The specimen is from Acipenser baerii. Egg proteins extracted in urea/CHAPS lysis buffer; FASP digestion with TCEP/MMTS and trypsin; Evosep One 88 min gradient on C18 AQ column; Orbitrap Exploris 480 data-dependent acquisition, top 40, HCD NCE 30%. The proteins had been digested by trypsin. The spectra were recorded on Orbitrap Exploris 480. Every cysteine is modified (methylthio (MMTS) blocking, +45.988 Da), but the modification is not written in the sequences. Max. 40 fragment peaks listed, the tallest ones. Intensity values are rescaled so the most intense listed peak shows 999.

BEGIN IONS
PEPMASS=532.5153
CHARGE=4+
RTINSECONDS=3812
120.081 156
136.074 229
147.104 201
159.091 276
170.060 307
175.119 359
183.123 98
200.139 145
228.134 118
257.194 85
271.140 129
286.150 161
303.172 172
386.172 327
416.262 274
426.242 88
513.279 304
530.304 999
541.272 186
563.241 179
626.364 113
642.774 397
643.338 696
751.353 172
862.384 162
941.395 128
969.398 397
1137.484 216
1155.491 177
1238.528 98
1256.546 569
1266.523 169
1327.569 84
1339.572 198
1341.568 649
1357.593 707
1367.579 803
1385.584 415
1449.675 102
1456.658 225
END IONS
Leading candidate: VGNIYSPAEVSETVINIQR with a calcium ion in place of two protons (+37.947 Da) (unlocalised)
Chance of being right: 40%
Precursor neutral mass: 2126.032 Da
Fragment matches: 530.30 y4+; 1367.58 b13-H2O+; 1357.59 a13+; 1385.58 b13+; 969.40 b9+; 175.12 y1+; 513.28 y4-NH3+; 416.26 y3+; 136.07 imm. Y; 1137.48 b11-H2O+; 1155.49 b11+; 1266.52 b12-H2O+; 286.15 y2-NH3+; 200.14 NI-CO internal; 271.14 b3+; 228.13 NI internal; 626.36 y5-NH3+